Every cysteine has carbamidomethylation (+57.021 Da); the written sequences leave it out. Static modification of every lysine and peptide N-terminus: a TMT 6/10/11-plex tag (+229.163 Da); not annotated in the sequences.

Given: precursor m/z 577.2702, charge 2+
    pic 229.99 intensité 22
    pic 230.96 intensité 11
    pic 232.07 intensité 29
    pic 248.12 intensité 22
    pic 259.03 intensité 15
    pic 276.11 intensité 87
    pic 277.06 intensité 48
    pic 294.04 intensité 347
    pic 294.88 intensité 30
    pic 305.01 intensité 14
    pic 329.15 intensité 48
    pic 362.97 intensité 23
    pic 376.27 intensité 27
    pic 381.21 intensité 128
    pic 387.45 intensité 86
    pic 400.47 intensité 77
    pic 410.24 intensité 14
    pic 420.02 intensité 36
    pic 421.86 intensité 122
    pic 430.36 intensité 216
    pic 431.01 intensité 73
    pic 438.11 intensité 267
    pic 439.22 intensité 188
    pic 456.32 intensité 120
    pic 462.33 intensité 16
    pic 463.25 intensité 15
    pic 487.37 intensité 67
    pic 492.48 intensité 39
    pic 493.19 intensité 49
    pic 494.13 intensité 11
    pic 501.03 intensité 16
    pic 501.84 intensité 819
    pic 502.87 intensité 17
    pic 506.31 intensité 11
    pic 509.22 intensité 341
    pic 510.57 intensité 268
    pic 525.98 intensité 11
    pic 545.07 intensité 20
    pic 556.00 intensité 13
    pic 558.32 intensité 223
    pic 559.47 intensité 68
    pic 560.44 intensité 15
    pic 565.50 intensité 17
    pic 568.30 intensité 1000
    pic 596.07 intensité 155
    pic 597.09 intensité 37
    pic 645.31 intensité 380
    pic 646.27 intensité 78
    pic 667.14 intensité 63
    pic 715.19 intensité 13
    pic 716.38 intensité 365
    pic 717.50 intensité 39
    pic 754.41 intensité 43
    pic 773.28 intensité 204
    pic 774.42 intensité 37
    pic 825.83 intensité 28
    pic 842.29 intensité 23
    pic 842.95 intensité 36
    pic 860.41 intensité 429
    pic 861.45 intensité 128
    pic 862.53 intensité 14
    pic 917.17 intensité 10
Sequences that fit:
#1 VASASAGSCD - 99%
Formula: C42[13C]4H77N12[15N]O19S; Mass error: -2.2 ppm; Matched intensity: 64%; Backbone bonds with an ion: 8 of 9; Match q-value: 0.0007; Source protein: Drebrin (DBN1, Q16643); Organism: Homo sapiens; Peptide ends: one end was not made by the enzyme
Matched peaks: 276.11 -> y2-18 | 294.04 -> y2 | 329.15 -> b1 | 362.97 -> y3-18 | 381.21 -> y3 | 420.02 -> y4-18 | 438.11 -> y4 | 487.37 -> b3 | 509.22 -> y5 | 558.32 -> b4 | 559.47 -> b4 isotope | 568.30 -> precursor-18^2+ | 596.07 -> y6 | 597.09 -> y6 isotope | 645.31 -> b5 | 646.27 -> b5 isotope | 667.14 -> y7 | 716.38 -> b6 | 717.50 -> b6 isotope | 754.41 -> y8 | 773.28 -> b7 | 774.42 -> b7 isotope | 842.29 -> b8-18 | 860.41 -> b8 | 861.45 -> b8 isotope

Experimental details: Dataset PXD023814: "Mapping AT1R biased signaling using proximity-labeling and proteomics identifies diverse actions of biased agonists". The sample was obtained from Homo sapiens. Recorded for this sample: material: cells (streptavidin-enriched proximity-labeled proteins); genotype: doxycycline-inducible AT1R-APEX overexpression; extract: biotin-streptavidin enrichment; method: TMT multiplexed labeling, Orbitrap. enzyme=trypsin. Acquired with CID fragmentation. Fragment tolerance: 0.5 m/z.